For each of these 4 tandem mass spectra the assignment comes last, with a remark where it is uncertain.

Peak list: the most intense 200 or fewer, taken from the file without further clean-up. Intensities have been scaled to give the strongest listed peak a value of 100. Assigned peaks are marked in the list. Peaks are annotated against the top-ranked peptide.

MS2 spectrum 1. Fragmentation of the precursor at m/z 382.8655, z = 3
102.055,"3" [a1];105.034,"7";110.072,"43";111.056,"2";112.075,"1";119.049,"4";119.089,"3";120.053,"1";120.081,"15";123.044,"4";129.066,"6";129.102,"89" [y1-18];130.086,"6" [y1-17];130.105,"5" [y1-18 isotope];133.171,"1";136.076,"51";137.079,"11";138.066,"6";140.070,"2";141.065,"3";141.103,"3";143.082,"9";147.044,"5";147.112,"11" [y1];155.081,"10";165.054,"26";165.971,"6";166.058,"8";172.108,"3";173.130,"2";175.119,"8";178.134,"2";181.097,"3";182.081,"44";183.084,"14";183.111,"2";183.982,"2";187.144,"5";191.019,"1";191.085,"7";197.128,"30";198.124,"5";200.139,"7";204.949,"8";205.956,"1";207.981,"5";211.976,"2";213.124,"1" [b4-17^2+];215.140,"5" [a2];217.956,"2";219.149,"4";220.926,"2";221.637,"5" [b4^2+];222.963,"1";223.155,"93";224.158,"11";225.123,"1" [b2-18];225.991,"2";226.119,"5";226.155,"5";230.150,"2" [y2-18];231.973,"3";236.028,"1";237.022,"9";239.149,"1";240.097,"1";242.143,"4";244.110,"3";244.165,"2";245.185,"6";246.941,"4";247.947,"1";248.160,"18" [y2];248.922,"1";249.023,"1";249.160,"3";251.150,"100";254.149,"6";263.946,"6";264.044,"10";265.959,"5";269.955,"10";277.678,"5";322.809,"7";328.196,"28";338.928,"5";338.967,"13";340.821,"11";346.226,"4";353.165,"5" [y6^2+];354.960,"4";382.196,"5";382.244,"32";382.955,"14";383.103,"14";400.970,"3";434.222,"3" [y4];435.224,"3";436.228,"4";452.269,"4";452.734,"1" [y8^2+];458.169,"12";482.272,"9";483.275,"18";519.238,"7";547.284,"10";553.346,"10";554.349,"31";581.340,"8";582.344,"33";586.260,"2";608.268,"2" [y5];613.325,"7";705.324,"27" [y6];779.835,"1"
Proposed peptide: ELAKPC[Propionamide]ADTK
Confidence in the match: tentative
Next best: -

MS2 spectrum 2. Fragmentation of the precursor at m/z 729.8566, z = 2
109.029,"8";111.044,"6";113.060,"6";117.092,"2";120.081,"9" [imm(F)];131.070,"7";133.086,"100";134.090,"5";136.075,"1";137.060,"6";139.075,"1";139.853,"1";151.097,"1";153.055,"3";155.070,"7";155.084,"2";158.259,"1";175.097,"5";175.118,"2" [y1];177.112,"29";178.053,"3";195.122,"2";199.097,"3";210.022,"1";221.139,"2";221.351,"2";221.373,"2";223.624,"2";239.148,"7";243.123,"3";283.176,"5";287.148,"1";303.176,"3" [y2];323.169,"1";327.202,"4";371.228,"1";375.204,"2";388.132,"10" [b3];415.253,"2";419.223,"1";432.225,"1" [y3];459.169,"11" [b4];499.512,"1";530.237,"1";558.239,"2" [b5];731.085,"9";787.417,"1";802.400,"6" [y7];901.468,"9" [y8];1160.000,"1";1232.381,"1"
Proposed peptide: C[Pyro-carbamidomethyl]PFAVVGEAIEQR
Confidence in the match: leaning
Next best: -

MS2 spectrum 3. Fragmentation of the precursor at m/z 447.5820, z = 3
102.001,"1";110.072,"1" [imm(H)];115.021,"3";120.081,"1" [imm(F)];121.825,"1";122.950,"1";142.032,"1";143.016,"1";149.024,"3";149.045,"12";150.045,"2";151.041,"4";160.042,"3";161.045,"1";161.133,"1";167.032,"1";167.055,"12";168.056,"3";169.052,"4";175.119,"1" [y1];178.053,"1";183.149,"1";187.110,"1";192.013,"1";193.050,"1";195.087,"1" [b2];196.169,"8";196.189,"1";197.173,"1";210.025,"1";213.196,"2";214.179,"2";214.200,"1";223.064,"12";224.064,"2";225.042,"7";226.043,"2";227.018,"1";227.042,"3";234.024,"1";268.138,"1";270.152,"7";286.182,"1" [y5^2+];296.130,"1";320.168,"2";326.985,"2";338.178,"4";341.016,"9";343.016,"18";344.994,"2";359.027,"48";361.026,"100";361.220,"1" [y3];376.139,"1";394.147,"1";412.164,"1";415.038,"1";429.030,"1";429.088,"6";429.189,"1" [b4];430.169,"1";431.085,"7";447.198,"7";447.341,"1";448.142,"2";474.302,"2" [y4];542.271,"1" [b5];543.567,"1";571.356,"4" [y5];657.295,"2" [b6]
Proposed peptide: HGSFLDLPLSVR
Confidence in the match: leaning
Next best: -

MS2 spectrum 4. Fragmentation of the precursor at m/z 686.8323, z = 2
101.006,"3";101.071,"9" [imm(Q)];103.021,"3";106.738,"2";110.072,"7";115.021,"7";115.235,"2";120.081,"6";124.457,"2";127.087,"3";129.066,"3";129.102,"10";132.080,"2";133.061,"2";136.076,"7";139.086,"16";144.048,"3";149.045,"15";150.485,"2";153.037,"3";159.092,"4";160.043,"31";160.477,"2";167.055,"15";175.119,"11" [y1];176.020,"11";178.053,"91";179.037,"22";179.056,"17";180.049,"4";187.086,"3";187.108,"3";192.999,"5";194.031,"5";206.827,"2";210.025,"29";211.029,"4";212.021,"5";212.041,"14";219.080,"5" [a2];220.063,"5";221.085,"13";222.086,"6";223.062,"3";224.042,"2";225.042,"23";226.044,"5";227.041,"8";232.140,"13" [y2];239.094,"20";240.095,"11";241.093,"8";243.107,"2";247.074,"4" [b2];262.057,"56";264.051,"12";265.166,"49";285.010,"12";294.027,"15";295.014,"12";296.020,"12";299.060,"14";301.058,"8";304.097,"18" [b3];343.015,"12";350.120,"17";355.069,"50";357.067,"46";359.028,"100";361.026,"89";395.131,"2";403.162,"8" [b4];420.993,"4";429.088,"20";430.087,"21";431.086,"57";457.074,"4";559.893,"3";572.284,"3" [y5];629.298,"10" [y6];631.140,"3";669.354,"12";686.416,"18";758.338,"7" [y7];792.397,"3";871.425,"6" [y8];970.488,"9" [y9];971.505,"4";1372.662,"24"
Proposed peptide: DMGVVIEGPQN[Deamidated]GR
Confidence in the match: leaning
Next best: DMGVVIEGPQ[Deamidated]NGR [doubtful]

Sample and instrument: Protein cleavage by trypsin. MS instrument: Orbitrap Fusion. These are deconvoluted peaks, so an ion of higher charge, the precursor included, can appear at its 1+ m/z.